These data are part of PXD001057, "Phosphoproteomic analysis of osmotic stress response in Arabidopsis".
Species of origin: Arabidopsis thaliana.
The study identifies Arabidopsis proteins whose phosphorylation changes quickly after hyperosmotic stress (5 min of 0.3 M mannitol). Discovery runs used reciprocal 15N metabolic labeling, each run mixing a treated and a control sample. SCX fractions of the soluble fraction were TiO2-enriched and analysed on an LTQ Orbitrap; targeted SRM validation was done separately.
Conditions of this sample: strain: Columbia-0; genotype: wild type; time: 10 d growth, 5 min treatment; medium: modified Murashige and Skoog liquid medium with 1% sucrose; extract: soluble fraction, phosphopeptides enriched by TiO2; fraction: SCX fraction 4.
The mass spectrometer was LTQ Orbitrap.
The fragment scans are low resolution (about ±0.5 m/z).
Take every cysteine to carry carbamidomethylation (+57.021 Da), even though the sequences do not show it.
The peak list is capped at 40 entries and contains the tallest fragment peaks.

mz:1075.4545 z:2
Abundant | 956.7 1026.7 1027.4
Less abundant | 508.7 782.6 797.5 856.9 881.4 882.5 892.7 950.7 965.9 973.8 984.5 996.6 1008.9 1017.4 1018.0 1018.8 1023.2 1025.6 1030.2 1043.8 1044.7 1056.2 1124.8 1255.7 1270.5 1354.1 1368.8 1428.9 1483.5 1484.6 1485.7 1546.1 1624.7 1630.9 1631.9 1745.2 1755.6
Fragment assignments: 1026.7 is precursor-H3PO4^2, 956.7 is y17^2, 1255.7 is y11, 797.5 is b8-H3PO4, 996.6 is y8, 1368.8 is y12, 1630.9 is y14, 1631.9 is y14 iso1, 508.7 is y4, 782.6 is b7, 1755.6 is b16, 881.4 is y7, 1624.7 is b15-H2O
Candidates:
* AS[+79.9663]PALM[+15.9949]DLSTADEEDLYGR	near certain, 99%
PTMs: phosphorylation on S2 and oxidation on M6
Calculated monoisotopic mass: 2148.8922 Da
Explained intensity: 39%
Bonds covered: 8 of 18
Protein: 26S proteasome regulatory subunit 6B homolog (RPT3, Q9SEI4)
Protein positions: 15-33
Residues the ladder does not order: A1-S2, P3-L5, M6-D7, S9-A11, E13-D15, Y17-R19